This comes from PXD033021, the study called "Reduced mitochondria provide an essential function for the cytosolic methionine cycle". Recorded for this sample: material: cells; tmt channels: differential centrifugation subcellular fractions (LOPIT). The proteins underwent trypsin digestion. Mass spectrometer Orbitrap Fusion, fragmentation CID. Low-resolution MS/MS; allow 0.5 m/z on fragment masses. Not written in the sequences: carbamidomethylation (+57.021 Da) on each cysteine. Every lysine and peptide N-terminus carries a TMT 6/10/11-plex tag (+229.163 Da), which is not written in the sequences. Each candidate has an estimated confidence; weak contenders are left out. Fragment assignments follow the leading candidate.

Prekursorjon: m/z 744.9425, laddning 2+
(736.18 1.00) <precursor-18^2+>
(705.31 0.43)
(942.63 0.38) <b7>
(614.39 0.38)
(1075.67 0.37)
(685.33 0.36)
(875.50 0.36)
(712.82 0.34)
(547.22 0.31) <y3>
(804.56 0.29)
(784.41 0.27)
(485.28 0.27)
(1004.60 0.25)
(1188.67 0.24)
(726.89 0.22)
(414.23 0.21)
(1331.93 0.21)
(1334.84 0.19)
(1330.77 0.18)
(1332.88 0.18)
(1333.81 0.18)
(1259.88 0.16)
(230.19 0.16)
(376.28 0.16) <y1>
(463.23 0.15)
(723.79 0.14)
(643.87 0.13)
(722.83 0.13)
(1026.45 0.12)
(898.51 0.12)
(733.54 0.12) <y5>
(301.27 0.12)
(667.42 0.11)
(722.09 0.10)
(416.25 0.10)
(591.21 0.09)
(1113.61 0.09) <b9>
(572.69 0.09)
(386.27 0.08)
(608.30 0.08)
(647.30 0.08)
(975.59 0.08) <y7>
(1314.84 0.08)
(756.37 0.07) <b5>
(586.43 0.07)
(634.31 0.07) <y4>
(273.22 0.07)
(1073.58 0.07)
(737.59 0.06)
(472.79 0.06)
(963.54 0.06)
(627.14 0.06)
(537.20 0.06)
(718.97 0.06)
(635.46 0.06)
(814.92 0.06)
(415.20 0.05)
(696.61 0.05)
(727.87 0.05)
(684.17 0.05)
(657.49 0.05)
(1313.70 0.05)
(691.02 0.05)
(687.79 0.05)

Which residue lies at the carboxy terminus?
K = lysine.

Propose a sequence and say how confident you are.
1) GQVLEVSGNK (prob. 98%)